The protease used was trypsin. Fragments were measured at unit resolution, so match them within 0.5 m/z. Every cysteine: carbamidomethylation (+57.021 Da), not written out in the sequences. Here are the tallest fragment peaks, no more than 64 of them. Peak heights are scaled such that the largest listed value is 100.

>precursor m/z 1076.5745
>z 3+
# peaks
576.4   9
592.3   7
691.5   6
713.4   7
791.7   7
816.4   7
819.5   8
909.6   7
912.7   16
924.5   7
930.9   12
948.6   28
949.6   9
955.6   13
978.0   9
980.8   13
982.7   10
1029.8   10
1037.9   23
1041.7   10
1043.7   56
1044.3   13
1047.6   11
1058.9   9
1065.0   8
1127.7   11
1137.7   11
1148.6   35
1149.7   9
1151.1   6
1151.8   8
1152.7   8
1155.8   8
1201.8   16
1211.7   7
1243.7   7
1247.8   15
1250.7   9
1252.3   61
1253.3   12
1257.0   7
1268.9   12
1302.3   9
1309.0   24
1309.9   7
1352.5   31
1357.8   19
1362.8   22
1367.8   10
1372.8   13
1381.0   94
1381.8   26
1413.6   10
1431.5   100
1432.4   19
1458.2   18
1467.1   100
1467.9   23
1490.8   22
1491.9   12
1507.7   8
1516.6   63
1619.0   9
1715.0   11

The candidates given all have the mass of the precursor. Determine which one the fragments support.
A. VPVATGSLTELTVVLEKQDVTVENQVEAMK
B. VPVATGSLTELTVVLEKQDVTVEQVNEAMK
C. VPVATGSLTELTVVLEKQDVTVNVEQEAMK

B fits best. Matched b and y ion counts: 22 for A, 24 for B and 21 for C.

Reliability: firm
Assigned peaks: y5 at 592.3; y6 at 691.5; y7 at 819.5; b18-H2O(2+) at 924.5; y8 at 948.6; y8 M+1 at 949.6; b10 at 955.6; y17(2+) at 980.8; y29(3+) at 1043.7; y9 at 1047.6; y10 at 1148.6; y10 M+1 at 1149.7; b12-H2O at 1151.8; y21(2+) at 1201.8; y11 at 1247.8; b13-H2O at 1250.7; y22(2+) at 1252.3; b13 at 1268.9; y23(2+) at 1309.0; y24(2+) at 1352.5; y12 at 1362.8; b14 at 1367.8; y25(2+) at 1381.0; y26(2+) at 1431.5; y27(2+) at 1467.1; y13 at 1490.8; y13 M+1 at 1491.9; y28(2+) at 1516.6; y14 at 1619.0